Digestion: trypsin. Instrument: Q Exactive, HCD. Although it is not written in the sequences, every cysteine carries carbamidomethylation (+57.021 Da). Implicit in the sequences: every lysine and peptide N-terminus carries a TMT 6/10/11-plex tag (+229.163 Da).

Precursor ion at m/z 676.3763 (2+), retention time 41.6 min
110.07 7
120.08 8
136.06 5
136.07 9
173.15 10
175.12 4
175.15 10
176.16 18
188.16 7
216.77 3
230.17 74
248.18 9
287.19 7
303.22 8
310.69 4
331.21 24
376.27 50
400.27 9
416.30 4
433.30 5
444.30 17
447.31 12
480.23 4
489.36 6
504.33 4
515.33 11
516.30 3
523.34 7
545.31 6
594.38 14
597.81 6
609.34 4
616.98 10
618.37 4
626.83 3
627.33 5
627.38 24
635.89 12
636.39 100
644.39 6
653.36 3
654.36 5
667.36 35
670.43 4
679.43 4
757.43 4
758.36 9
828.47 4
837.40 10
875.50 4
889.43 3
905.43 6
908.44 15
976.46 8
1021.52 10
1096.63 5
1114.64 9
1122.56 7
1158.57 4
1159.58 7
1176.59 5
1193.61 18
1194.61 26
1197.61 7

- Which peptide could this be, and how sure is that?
  TLAY(ph)FAK
Confidence: 99%

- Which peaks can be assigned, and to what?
  y1 = 376.27, y2 = 447.31, y3 = 594.38, y4 = 837.40, y5 = 908.44, y6 = 1021.52, b1 = 331.21, b2 = 444.30, b3 = 515.33, b4 = 758.36, b5 = 905.43, b6 = 976.46, a1 = 303.22, a2 = 416.30, precursor-H3PO4^2 = 627.38, precursor-H2O^2 = 667.36, imm F = 120.08, imm Y = 136.07, intact tag = 230.17